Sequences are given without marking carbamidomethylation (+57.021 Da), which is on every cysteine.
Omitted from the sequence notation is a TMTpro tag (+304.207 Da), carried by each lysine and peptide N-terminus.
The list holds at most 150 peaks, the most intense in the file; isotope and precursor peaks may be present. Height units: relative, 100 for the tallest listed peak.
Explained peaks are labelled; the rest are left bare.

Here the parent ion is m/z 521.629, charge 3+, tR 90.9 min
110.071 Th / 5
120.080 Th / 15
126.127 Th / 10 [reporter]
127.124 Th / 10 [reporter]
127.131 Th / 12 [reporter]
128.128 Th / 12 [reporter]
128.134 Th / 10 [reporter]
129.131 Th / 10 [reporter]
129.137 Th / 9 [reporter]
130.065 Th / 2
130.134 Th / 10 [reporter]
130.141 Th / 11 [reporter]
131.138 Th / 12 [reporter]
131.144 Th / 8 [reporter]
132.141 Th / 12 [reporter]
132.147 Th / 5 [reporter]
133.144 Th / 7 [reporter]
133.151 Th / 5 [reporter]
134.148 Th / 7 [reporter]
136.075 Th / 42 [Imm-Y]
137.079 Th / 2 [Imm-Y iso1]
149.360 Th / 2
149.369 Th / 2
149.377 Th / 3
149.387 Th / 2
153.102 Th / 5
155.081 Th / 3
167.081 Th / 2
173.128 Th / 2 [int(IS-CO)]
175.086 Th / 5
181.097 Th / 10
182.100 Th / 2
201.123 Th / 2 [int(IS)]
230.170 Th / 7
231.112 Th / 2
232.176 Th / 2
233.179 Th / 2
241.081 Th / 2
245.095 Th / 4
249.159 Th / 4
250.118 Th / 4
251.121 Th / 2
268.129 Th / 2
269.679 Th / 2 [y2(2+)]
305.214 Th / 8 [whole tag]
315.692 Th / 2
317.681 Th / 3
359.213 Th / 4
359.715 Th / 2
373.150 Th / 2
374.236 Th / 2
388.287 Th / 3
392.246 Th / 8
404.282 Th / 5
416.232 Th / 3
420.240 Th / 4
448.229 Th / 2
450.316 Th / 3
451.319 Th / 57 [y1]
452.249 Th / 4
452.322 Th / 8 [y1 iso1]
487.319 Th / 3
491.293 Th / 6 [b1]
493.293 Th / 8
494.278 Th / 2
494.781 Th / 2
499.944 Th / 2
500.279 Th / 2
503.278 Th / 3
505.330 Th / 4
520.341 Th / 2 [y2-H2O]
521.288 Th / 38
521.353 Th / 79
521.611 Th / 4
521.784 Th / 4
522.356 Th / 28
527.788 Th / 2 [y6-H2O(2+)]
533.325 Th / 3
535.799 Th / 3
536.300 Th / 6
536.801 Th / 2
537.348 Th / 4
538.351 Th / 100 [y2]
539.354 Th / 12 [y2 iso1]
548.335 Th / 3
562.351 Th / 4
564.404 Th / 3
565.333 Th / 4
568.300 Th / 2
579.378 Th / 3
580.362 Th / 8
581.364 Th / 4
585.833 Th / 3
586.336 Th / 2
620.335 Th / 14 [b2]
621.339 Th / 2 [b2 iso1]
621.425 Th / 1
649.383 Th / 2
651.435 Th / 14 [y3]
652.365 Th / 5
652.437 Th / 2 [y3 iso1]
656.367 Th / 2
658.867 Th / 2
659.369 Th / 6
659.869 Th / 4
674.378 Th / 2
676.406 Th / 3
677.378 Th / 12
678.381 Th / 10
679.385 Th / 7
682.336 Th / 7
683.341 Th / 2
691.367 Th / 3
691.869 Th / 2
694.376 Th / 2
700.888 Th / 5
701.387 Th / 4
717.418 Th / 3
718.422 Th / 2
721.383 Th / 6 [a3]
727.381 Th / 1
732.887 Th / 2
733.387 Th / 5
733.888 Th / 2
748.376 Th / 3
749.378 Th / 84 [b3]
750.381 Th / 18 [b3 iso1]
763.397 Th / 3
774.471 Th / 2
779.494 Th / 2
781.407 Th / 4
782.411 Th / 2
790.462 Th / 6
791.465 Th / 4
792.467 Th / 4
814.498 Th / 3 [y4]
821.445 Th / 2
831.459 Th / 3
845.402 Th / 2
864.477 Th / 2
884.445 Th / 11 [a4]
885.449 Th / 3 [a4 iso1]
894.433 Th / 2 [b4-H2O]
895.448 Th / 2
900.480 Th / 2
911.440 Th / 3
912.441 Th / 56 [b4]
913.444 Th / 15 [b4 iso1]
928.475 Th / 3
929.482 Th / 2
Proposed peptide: WEEYISK
Estimated probability: 99%
Mods: only the fixed ones
Formula: C61[13C]14H113N11[15N]4O20
Theoretical neutral mass: 1561.8637 Da
Explained intensity: 55%
Bonds covered: 6 of 6
From protein: RNA helicase aquarius (AQR, O60306)
Precursor neutral mass: 1561.865 Da
Residues whose order the peaks leave open: none

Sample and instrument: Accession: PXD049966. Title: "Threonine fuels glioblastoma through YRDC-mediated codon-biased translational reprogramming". Origin (species): Homo sapiens. Experimental condition: strain: GSC456; material: glioblastoma stem cells; health: glioblastoma; fraction: 04. Proteins were digested with trypsin. The instrument in this experiment was Orbitrap Fusion Lumos; ions were fragmented by HCD.